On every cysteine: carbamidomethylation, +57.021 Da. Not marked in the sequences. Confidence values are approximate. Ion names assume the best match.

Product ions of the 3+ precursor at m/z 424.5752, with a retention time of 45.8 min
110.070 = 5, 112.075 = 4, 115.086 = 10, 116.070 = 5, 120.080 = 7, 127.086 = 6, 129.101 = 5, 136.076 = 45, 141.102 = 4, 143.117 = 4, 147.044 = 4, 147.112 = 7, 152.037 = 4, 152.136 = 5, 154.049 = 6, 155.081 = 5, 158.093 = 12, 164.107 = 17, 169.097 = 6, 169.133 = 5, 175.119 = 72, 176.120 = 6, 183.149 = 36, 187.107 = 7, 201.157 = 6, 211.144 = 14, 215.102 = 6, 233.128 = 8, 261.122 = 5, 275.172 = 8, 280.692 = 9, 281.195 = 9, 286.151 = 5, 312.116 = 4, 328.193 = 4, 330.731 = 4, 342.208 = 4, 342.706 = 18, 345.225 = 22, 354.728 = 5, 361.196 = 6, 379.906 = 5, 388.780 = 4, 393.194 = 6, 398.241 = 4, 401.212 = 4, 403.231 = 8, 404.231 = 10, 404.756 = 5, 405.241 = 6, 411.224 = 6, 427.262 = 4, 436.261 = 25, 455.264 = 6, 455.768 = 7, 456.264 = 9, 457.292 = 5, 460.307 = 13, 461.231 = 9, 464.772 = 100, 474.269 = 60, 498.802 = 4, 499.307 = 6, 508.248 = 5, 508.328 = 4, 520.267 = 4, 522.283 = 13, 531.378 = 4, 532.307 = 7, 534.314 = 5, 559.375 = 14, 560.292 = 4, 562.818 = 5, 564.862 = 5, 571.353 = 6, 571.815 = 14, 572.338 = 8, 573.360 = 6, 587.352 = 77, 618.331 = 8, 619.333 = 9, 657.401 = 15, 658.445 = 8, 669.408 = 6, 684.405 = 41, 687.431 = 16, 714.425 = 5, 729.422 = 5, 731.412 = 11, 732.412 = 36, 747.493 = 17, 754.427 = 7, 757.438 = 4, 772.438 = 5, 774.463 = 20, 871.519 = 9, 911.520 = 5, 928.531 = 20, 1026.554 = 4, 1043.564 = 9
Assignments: 175.119 (y1); 361.196 (y2); 687.431 (y5); 774.463 (y6); 871.519 (y7); 436.261 (y7++); 928.531 (y8); 464.772 (y8++); 1043.564 (y9); 522.283 (y9++); 571.815 (y10++); 911.520 (b9); 456.264 (b9++); 158.093 (y1-NH3); 757.438 (y6-NH3); 455.768 (y8-H2O++); 562.818 (y10-H2O++); 211.144 (b2-H2O); 201.157 (a2); 398.241 (int PSGK[Dimethyl])
Rank 1: [Dimethyl]-TVDGPSGK[Dimethyl]LWR [very likely]
Mods: dimethylation on the N-terminus and dimethylation on K8
Precursor error: +0.3 ppm
Precursor neutral mass: 1270.704 Da
Order not shown by the fragments: G7-L9

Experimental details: Sample: Mus musculus. The sample: strain: C57BL/6; material: primary cortical neurons (embryonic, 7 days in vitro); medium: neurobasal medium with B27; extract: N-terminal peptide enrichment (TAILS); fraction: fraction 1. Proteolysis: trypsin. Instrument used: LTQ Orbitrap. Fragmentation used: HCD.